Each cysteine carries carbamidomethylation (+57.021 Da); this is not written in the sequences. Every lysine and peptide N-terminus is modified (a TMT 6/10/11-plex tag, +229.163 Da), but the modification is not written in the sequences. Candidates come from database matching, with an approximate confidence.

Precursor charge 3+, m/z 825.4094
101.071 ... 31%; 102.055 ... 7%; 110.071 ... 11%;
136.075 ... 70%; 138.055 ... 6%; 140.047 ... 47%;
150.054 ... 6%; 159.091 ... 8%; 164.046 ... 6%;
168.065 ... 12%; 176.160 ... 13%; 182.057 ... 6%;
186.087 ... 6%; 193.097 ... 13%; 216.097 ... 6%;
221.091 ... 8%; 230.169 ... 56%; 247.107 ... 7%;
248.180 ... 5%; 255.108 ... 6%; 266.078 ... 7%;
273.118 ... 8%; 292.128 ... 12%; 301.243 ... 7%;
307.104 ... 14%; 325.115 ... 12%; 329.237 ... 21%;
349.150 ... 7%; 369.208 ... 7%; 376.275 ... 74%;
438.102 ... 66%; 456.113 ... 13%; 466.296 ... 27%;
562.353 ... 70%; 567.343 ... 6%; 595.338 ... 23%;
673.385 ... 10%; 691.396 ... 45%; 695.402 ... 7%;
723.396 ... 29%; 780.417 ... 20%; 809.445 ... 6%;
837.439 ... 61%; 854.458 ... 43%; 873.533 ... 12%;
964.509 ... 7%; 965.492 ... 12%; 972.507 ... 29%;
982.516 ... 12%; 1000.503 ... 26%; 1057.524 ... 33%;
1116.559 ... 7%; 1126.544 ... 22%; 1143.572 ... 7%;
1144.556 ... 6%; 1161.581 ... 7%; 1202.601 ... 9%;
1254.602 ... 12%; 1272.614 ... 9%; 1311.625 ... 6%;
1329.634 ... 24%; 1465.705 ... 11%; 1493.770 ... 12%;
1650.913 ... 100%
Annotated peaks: {"376.275": "y1 +K", "562.353": "y2 +W", "691.396": "y3 +E", "854.458": "y4 +Y", "982.516": "y5 +Q", "1202.601": "y7 +GY", "329.237": "b1 +V", "466.296": "b2 +H", "595.338": "b3 +E", "723.396": "b4 +Q", "780.417": "b5 +G", "837.439": "b6 +G", "1000.503": "b7 +Y", "1057.524": "b8 +G", "1144.556": "b9 +S", "1272.614": "b10 +Q", "1329.634": "b11 +G", "673.385": "y3-H2O", "964.509": "y5-H2O", "965.492": "y5-NH3", "1126.544": "b9-H2O", "1254.602": "b10-H2O", "1311.625": "b11-H2O", "301.243": "a1", "567.343": "a3", "695.402": "a4", "809.445": "a6", "972.507": "a7", "1116.559": "a9", "186.087": "int(QG)", "193.097": "int(GY-CO)", "216.097": "int(SQ)", "221.091": "int(GY)", "255.108": "int(GSQ-H2O)", "273.118": "int(GSQ)", "292.128": "int(YQ)", "349.150": "int(QGY)", "101.071": "immonium Q", "102.055": "immonium E", "110.071": "immonium H", "136.075": "immonium Y", "159.091": "immonium W", "230.169": "tag ion"}
Rank 1: VHEQGGYGSQGYQYEWK
P(correct): 99%
Runners-up: nothing close
Modified residues: only the fixed ones; Molecular formula: C107[13C]8H162N26[15N]2O33; Calculated monoisotopic mass: 2473.2068 Da; Mass error: -0.2 ppm; Explained intensity: 71%; Protein: phenylalanine--tRNA ligase (NEMVEDRAFT_v1g172762, A7SP79); Protein positions: 301-317; Order not shown by the fragments: none

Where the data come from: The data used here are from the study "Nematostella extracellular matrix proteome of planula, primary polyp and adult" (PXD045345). Organism of origin: Nematostella vectensis. Sample details: material: decellularized mesoglea (extracellular matrix). The sample was digested using trypsin. Measured on Q Exactive.